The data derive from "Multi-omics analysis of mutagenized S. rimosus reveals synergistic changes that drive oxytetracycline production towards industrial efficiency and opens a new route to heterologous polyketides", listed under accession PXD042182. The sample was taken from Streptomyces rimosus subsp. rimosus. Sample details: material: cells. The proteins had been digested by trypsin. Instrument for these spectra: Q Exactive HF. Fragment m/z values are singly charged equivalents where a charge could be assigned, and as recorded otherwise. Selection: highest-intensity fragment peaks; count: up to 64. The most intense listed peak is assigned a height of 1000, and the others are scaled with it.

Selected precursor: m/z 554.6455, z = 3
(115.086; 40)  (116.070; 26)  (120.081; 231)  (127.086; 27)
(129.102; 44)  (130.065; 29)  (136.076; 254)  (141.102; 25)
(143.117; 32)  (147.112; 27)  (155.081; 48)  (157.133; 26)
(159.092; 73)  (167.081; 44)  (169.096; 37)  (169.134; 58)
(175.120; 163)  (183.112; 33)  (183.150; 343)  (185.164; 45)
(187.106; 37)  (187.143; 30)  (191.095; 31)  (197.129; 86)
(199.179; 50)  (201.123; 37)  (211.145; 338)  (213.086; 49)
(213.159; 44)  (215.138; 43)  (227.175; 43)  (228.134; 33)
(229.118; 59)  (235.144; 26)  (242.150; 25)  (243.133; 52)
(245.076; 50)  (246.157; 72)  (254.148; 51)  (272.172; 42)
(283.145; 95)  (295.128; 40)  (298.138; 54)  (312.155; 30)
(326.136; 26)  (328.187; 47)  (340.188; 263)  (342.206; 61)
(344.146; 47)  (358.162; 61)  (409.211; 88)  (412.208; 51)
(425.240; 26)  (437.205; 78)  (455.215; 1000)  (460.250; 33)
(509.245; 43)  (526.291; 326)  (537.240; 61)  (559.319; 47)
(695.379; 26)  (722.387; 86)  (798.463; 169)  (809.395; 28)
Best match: VGNLGATTLLYVVDAR 90%
Theoretical neutral mass: 1660.9148 Da
Precursor mass error: -0.1 ppm
From protein: Arginine--tRNA ligase (argS3, A0ABY3Z4H3)
Species: Streptomyces rimosus
Observed mass: 1660.915 Da
Annotation: 175.120 is y_1 +R | 246.157 is y_2 +A | 460.250 is y_4 +VD | 559.319 is y_5 +V | 722.387 is y_6 +Y | 129.102 is a_2 | 136.076 is immonium Y